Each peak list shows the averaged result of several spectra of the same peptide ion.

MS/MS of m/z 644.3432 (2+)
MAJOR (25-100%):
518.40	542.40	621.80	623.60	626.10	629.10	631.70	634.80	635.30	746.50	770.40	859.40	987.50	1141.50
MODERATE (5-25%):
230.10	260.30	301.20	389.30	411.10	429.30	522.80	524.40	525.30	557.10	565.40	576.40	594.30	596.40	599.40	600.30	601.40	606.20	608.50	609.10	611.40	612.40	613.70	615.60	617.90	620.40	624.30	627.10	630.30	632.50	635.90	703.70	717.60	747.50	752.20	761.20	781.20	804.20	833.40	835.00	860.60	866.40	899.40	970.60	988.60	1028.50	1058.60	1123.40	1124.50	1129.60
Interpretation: SAAAQIVEEELK - high
Calculated monoisotopic mass: 1286.6718 Da | Species: Schizosaccharomyces pombe
What each peak is: 230.10: b3; 260.30: y2; 301.20: b4; 389.30: y3; 411.10: b5-H2O; 429.30: b5; 518.40: y4; 524.40: b6-H2O; 542.40: b6; 565.40: y10 2+; 624.30: b7-NH3; 635.30: p-H2O 2+; 746.50: y6; 747.50: y6 isotope; 770.40: b8; 859.40: y7; 860.60: y7 isotope; 899.40: b9; 970.60: y8-NH3; 987.50: y8; 988.60: y8 isotope; 1028.50: b10; 1058.60: y9; 1129.60: y10; 1141.50: b11

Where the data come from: This one is from Schizosaccharomyces pombe. Acquired with CID fragmentation. Fragments were measured at unit resolution, so match them within 0.5 m/z.